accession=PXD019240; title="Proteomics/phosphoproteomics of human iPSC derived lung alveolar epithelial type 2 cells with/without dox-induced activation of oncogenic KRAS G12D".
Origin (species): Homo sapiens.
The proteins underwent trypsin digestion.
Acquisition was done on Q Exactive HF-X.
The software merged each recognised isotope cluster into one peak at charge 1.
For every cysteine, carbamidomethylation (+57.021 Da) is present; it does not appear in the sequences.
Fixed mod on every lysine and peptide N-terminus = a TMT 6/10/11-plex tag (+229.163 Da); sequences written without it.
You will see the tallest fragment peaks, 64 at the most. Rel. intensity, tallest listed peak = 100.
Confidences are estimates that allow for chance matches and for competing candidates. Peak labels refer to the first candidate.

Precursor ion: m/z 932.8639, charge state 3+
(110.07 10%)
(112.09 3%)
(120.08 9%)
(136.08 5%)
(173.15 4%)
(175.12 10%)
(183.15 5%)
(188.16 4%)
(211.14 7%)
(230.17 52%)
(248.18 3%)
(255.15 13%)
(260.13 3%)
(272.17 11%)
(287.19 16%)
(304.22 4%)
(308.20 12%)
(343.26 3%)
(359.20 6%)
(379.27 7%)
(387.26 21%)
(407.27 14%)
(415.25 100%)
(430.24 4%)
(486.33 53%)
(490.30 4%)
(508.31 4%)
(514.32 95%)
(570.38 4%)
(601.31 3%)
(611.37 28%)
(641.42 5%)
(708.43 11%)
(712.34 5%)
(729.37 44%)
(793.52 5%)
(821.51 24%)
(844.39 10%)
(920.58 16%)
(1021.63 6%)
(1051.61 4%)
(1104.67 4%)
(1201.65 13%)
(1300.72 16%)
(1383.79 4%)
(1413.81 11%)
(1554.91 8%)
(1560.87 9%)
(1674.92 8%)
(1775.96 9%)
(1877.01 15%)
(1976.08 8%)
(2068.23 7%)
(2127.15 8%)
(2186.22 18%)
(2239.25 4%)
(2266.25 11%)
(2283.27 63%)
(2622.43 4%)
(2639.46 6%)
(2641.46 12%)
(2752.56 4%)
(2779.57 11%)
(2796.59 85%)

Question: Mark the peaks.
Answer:
ion	m/z
y1	175.12
y2	272.17
y3	359.20
y4	430.24
y6	601.31
y7	729.37
y8	844.39
y9	1201.65
y10	1300.72
y11	1413.81
y12	1560.87
y13	1674.92
y14	1775.96
y15	1877.01
y16	1976.08
y18	2186.22
y19	2283.27
b1	287.19
b2	415.25
b3	514.32
b4	611.37
b5	708.43
b6	821.51
b7	920.58
b8	1021.63
b11	1383.79
b15	2068.23
y2-NH3	255.15
y7-NH3	712.34
y19-NH3	2266.25
b9-H2O	1104.67
a2	387.26
a3	486.33
a6	793.52
p	2796.59
internal PL-CO	183.15
internal PL	211.14
internal PPL	308.20
internal VPPL	407.27
internal PPLVT	508.31
Imm-R-NH3	112.09
Imm-F	120.08
cleaved tag	230.17

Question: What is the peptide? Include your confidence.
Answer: GQVPPLVTTNFLVKDQGNASPR [very strong, 99%]

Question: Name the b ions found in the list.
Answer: b1, b2, b3, b4, b5, b6, b7, b8, b11 and b15.